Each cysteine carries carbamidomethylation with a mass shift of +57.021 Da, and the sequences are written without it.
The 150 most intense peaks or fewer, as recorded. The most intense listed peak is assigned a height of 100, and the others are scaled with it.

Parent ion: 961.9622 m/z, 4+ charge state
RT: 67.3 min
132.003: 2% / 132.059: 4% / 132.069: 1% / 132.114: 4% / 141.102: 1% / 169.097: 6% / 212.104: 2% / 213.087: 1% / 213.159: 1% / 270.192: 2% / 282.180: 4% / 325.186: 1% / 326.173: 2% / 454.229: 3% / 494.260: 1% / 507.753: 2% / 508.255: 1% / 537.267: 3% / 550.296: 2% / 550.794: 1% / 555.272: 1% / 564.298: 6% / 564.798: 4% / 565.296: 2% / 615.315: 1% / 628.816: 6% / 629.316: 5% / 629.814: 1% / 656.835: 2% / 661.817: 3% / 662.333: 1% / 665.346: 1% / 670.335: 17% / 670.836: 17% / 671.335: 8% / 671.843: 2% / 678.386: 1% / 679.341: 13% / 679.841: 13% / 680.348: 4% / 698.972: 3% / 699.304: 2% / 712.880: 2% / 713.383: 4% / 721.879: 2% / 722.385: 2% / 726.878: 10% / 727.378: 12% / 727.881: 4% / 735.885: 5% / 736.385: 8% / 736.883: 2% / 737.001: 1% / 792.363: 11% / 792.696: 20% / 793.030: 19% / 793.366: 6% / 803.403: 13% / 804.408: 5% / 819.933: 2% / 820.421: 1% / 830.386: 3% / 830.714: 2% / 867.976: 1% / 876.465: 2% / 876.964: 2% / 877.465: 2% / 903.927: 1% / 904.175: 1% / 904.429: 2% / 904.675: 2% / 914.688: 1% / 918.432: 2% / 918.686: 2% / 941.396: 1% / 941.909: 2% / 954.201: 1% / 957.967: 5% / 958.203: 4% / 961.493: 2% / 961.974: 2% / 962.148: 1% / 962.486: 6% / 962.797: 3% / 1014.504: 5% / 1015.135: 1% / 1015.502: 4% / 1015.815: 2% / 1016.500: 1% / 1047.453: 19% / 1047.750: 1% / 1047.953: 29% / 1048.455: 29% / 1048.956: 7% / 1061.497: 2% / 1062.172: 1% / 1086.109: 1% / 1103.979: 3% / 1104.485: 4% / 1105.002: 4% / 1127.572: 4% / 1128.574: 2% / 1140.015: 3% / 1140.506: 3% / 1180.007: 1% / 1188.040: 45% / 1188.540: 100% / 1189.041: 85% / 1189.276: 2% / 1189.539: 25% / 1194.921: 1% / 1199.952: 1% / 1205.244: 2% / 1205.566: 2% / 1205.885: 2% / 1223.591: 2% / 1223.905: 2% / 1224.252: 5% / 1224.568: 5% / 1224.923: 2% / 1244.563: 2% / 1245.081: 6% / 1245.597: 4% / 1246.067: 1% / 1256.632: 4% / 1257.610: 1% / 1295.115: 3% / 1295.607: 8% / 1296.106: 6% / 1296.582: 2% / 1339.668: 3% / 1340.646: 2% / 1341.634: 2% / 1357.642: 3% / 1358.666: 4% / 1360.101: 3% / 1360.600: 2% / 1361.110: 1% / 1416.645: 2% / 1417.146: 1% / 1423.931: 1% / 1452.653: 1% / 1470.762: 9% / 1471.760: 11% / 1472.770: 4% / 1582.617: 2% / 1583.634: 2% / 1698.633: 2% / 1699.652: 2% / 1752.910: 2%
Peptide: LRFGEAEPNLETLPALPDAIDMDEDEKEMLSEAR
Confidence in the match: probable
Could also be: none close
Intensity explained: 77% | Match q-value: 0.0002 | From protein: Pre-mRNA-splicing factor cdc5 (cdc5, P39964) | Species: Schizosaccharomyces pombe | Neutral mass: 3843.820 Da | Order taken from the database: L1-R2, F3-E7, P8-N9, P14-A15, P17-D18, A19-R34
Fragment annotation: 270.192 (b2); 282.180 (int(LPA)); 325.186 (int(PNL)); 326.173 (int(LPD)); 454.229 (int(EPNL)); 494.260 (int(PALPD)); 507.753 (b9^2); 508.255 (b9^2+i); 564.298 (b10^2); 564.798 (b10^2+i); 565.296 (int(PALPDA)); 628.816 (b11^2); 629.316 (b11^2+i); 629.814 (b11^2+2i); 670.335 (b12-H2O^2); 670.836 (b12-NH3^2); 671.335 (b12-NH3^2+i); 671.843 (b12-NH3^2+2i); 679.341 (b12^2); 679.841 (b12^2+i); 680.348 (b12^2+2i); 726.878 (b13-H2O^2); 727.378 (b13-NH3^2); 727.881 (b13-NH3^2+i); 735.885 (b13^2); 736.385 (b13^2+i); 736.883 (b13^2+2i); 792.363 (y21^3); 792.696 (y21^3+i); 793.030 (y21^3+2i); 793.366 (y21^3+3i); 803.403 (b7); 804.408 (b7+i); 819.933 (b15^2); 876.465 (b16^2); 876.964 (b16^2+i); 877.465 (b16^2+2i); 941.396 (y16^2); 1014.504 (b9); 1015.502 (b9+i); 1016.500 (b9+2i); 1047.453 (y18^2); 1047.953 (y18^2+i); 1048.455 (y18^2+2i); 1048.956 (y18^2+3i); 1103.979 (y19^2); 1104.485 (y19^2+i); 1127.572 (b10); 1128.574 (b10+i); 1188.040 (y21^2); 1188.540 (y21^2+i); 1189.041 (y21^2+2i); 1189.539 (y21^2+3i); 1244.563 (y22^2); 1256.632 (b11); 1295.115 (y23^2); 1295.607 (y23^2+i); 1296.106 (y23^2+2i); 1339.668 (b12-H2O); 1340.646 (b12-NH3); 1470.762 (b13); 1471.760 (b13+i); 1472.770 (b13+2i)

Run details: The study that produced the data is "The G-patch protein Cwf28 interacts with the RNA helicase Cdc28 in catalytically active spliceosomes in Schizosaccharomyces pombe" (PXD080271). Organism of origin: Schizosaccharomyces pombe. The study asks which proteins associate with the essential fission yeast G-patch protein Cwf28, to place it within the spliceosome. Native Cwf28-containing complexes were isolated by tandem affinity purification from a TAP-tagged strain and identified by LC-MS/MS. Two biological replicates were each measured in technical duplicate, with no control pulldown. Conditions of this sample: strain: h- cwf28-TAP::KanMX4; genotype: Cwf28 C-terminally TAP-tagged; material: tandem affinity purification eluate from cells; treatment: bait: Cwf28-TAP; medium: YE + 5S, 32 °C; extract: tandem affinity purification, tryptic digest. The enzyme used for digestion was trypsin. These are HCD spectra acquired on LTQ Orbitrap Elite.